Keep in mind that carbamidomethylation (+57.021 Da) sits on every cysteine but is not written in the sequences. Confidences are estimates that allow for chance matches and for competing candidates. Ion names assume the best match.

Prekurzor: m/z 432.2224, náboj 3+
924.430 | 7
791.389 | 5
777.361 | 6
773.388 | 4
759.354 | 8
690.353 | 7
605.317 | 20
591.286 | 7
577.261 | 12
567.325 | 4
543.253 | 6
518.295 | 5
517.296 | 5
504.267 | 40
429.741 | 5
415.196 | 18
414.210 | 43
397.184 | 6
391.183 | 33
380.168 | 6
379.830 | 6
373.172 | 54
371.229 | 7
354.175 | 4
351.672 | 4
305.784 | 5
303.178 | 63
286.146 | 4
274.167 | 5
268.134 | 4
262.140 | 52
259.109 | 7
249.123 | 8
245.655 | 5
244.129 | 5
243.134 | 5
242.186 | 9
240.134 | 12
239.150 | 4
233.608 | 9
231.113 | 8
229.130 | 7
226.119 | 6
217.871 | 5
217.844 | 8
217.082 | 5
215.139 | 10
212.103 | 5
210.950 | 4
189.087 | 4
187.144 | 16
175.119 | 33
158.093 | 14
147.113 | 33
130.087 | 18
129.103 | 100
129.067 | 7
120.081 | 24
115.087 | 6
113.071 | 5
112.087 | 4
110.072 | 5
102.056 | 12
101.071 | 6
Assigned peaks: 147.113 [y(1)], 262.140 [y(2)], 391.183 [y(3)], 504.267 [y(4)], 605.317 [y(5)], 777.361 [y(7)], 924.430 [y(8)], 591.286 [y(10)++], 242.186 [b(2)], 371.229 [b(3)], 518.295 [b(4)], 690.353 [b(6)], 791.389 [b(7)], 129.103 [y(1)-H2O], 130.087 [y(1)-NH3], 244.129 [y(2)-H2O], 373.172 [y(3)-H2O], 351.672 [y(6)-H2O++], 759.354 [y(7)-H2O], 773.388 [b(7)-H2O], 187.144 [internal TL-CO], 189.087 [internal N(+0.98)T-CO], 215.139 [internal TL], 217.082 [internal N(+0.98)T], 243.134 [internal LE], 102.056 [immonium E], 120.081 [immonium F]
Plausible peptides: {"LKEFGN(+0.98)TLEDK": "98%"}
Modified residues: deamidation on N6; Chemical formula: C57H91N13O21; Mass error: +0.1 ppm; Share of listed intensity explained: 58%; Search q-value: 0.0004; Taxon: Homo sapiens

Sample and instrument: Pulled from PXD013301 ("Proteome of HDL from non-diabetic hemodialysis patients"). Taxonomy: Homo sapiens. Experimental condition: material: HDL from plasma; clinical group: healthy control (potential kidney donor). The proteins underwent trypsin digestion. Run on Q Exactive.